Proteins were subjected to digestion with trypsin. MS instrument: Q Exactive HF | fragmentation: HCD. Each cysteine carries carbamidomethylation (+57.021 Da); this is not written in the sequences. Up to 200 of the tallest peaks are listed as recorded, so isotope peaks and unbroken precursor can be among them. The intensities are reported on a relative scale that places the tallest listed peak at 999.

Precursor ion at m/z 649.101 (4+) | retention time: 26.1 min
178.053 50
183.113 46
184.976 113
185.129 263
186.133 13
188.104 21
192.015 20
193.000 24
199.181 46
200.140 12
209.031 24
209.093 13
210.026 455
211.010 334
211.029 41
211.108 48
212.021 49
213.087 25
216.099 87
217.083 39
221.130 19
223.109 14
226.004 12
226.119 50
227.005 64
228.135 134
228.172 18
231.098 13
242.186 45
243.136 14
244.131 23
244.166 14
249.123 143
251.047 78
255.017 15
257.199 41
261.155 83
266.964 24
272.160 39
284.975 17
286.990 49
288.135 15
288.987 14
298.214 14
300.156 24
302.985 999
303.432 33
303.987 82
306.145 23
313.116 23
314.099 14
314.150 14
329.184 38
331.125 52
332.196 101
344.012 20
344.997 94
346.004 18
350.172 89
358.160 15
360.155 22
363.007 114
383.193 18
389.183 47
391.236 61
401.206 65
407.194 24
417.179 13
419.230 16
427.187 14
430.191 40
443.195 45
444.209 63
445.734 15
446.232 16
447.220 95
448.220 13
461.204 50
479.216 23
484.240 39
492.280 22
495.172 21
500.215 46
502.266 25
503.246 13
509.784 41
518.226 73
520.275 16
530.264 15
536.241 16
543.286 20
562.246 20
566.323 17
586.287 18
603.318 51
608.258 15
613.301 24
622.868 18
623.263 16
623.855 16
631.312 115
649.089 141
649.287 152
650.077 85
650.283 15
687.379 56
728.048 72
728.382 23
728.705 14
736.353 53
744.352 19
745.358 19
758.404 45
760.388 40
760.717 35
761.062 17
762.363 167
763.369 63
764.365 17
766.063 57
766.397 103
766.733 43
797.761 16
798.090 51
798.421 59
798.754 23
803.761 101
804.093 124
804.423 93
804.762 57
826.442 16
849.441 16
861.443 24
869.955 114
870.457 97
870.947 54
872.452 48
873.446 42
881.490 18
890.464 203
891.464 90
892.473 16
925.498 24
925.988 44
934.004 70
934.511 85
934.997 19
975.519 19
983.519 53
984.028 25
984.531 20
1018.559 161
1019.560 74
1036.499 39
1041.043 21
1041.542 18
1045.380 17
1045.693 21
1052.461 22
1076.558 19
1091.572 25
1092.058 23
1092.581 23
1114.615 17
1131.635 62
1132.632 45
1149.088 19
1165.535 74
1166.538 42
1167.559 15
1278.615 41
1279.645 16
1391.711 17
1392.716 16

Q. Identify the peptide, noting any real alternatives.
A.
1. AILNTDVKSYDEIIKKLSDDANK 0.99

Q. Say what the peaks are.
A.
  185.129 b2
  186.133 b2 iso1
  244.131 y2-NH3
  261.155 y2
  298.214 b3
  313.116 internal NTD-H2O
  329.184 internal LNT
  331.125 internal NTD
  332.196 y3
  358.160 internal DEI
  430.191 y4-NH3
  444.209 internal LNTD
  445.734 y8++
  447.220 y4
  448.220 y4 iso1
  495.172 internal SYDE
  509.784 y9++
  562.246 y5
  566.323 y10++
  622.868 y11++
  687.379 y12++
  728.048 y19+++
  728.382 y19+++ iso1
  744.352 y7-H2O
  762.363 y7
  763.369 y7 iso1
  766.063 y20+++
  766.397 y20+++ iso1
  766.733 y20+++ iso2
  803.761 y21+++
  804.093 y21+++ iso1
  804.423 y21+++ iso2
  804.762 y21+++ iso3
  826.442 y14++
  861.443 y15-NH3++
  869.955 y15++
  870.457 y15++ iso1
  872.452 y8-H2O
  890.464 y8
  891.464 y8 iso1
  892.473 y8 iso2
  925.498 b9-NH3
  934.004 y16++
  934.511 y16++ iso1
  983.519 y17++
  984.028 y17++ iso1
  984.531 y17++ iso2
  1018.559 y9
  1019.560 y9 iso1
  1041.043 y18++
  1041.542 y18++ iso1
  1091.572 y19++
  1114.615 y10-NH3
  1131.635 y10
  1132.632 y10 iso1

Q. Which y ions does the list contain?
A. y2, y3, y4, y5, y7, y8, y9, y10, y11, y12, y14, y15, y16, y17, y18, y19, y20 and y21.

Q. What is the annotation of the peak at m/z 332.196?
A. Peak m/z 332.196 -> y3: the last 3 residues (ANK), charge 1+.

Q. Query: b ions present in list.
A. b2 and b3.